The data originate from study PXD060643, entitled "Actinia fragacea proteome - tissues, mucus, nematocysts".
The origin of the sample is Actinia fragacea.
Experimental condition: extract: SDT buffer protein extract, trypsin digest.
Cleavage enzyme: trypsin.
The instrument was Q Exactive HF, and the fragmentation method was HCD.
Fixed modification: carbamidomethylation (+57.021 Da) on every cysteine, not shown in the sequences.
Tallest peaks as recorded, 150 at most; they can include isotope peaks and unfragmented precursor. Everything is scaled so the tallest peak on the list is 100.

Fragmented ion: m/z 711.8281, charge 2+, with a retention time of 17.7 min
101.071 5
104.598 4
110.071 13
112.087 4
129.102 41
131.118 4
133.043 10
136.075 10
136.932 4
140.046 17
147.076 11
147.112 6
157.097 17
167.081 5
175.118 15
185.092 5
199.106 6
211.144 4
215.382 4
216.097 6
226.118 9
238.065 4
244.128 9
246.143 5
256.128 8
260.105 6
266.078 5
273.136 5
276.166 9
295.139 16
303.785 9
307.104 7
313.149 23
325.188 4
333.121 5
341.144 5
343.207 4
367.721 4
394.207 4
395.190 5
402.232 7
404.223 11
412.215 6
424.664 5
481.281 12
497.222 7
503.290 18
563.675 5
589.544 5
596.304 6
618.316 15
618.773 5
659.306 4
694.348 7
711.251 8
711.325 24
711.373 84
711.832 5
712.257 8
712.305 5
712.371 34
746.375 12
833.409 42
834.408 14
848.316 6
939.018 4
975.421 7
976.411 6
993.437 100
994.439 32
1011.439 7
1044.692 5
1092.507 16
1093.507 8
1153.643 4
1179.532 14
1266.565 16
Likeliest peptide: GVSSVCSQDVQTR
Conf.: probable
Mods: only the fixed ones | Monoisotopic mass: 1421.6569 Da | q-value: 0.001 | Neutral mass: 1421.642 Da | Stretches of unproven order: G1-V2
Explained peaks:
mz,ion
101.071,immonium Q
112.087,immonium R-NH3
129.102,a2
133.043,immonium C(cam)
157.097,b2
175.118,y1
216.097,int(SQ)
226.118,b3-H2O
244.128,b3
260.105,int(VC)
276.166,y2
313.149,b4-H2O
404.223,y3
412.215,b5-H2O
497.222,y8²⁺
503.290,y4
618.316,y5
711.832,prec²⁺
746.375,y6
833.409,y7
834.408,y7 13C
975.421,y8-H2O
976.411,y8-NH3
993.437,y8
994.439,y8 13C
1092.507,y9
1093.507,y9 13C
1179.532,y10
1266.565,y11